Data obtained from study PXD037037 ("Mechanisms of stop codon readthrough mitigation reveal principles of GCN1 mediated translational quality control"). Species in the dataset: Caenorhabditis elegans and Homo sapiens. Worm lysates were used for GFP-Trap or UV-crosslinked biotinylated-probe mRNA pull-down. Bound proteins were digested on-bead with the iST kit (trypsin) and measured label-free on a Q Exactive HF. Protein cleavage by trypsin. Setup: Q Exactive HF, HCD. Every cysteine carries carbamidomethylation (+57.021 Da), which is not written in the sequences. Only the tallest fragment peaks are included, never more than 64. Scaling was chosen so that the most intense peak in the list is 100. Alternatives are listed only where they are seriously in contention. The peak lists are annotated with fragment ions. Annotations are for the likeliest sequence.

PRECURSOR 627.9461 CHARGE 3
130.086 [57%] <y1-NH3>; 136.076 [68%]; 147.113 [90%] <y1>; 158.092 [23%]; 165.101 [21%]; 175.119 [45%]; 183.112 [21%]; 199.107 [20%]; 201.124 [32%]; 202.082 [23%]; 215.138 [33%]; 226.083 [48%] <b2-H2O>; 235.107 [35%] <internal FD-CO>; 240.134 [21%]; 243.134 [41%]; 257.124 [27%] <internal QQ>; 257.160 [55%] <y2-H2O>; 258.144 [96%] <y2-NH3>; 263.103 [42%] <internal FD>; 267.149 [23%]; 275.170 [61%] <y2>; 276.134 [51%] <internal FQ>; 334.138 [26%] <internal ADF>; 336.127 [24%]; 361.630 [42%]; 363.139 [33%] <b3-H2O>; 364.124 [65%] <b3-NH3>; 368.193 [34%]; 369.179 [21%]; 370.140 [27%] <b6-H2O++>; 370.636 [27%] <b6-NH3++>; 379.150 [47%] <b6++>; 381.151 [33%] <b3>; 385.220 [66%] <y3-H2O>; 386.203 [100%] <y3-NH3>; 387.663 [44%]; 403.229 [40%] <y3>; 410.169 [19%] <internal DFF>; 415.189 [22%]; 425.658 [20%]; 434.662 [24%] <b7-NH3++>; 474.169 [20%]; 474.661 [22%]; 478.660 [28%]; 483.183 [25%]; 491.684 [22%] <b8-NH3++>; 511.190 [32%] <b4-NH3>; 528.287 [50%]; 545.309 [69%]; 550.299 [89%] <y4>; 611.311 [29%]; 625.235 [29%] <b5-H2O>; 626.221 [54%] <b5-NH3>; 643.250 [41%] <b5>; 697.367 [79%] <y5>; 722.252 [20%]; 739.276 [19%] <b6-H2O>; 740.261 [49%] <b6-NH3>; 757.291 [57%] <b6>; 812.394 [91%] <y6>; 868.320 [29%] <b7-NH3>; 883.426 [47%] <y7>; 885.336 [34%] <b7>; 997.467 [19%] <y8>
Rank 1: QDHFDNQNADFFQQK, probability 99%
Mods: none; Calculated monoisotopic mass: 1880.8078 Da; Mass error: +4.6 ppm; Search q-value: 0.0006; Order not shown by the fragments: Q1-H3, F4-D5